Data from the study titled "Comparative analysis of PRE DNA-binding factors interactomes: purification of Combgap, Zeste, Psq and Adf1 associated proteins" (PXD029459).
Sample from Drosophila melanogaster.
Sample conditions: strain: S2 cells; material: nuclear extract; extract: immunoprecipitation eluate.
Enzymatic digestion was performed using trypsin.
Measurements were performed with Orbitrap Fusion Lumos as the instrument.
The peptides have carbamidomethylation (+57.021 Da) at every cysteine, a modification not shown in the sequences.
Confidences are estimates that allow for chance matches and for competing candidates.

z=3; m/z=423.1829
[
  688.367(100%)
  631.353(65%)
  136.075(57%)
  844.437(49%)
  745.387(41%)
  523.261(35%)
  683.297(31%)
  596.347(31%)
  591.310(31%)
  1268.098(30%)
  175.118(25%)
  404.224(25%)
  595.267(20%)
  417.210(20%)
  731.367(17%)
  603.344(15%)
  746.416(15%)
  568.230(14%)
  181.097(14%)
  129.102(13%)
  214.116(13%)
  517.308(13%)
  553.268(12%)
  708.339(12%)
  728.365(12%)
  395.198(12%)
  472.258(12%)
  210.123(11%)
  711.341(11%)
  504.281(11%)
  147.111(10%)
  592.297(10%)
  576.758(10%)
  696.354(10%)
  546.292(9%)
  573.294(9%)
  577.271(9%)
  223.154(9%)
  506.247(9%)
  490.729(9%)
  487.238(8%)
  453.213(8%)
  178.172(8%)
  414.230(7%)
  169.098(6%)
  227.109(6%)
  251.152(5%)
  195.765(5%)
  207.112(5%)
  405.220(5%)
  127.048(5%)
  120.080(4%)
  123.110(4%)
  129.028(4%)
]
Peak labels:
ion	m/z
y1	175.118
y3	453.213
y3^2	227.109
y4	568.230
y7^2	490.729
y9^2	576.758
immonium F	120.080
immonium Y	136.075
Best hit: DGDFHKDYDR (prob. 90%)
Chemical formula: C54H74N16O20 | Error: +0.3 ppm | Intensity explained: 14% | Bond coverage: 5 of 9 | Precursor neutral mass: 1266.527 Da